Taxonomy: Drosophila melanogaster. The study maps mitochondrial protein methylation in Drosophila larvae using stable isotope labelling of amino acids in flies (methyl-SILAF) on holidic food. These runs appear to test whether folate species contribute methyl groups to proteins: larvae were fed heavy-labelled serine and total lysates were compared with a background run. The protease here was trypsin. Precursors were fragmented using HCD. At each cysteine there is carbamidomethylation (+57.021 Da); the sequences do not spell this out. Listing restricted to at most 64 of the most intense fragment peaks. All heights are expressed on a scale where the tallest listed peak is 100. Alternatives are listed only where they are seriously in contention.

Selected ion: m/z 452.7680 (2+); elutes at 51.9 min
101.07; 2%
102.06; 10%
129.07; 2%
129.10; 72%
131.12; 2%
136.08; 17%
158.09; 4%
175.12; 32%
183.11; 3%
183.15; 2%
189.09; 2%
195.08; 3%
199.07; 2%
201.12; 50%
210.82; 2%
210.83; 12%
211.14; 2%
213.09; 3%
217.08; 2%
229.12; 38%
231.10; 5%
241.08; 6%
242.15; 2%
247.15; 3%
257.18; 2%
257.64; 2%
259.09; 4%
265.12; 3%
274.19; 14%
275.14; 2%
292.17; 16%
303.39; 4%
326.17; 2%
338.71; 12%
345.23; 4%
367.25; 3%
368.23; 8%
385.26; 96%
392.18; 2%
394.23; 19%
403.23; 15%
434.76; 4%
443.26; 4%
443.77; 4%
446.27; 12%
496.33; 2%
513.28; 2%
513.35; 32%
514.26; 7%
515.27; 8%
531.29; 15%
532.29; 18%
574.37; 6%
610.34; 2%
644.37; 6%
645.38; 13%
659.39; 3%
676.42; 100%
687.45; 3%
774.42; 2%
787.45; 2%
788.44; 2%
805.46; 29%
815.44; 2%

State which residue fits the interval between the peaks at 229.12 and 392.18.
The spacing of 163.06 matches tyrosine (Y), whose residue mass is 163.06.

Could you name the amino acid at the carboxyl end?
Arginine [R].

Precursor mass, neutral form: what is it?
Using (m/z − 1.00728) × 2, the mass is 903.521 Da.

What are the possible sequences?
VEYKPIR
Estimated probability: 0.99

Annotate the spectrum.
- 175.12: y1
- 385.26: y3
- 513.35: y4
- 257.18: y4++
- 676.42: y5
- 338.71: y5++
- 805.46: y6
- 403.23: y6++
- 229.12: b2
- 392.18: b3
- 158.09: y1-NH3
- 367.25: y3-H2O
- 368.23: y3-NH3
- 496.33: y4-NH3
- 659.39: y5-NH3
- 787.45: y6-H2O
- 788.44: y6-NH3
- 394.23: y6-H2O++
- 201.12: a2
- 443.77: parent-H2O++
- 183.15: internal PI-CO
- 211.14: internal PI
- 292.17: internal YK
- 102.06: immonium E
- 136.08: immonium Y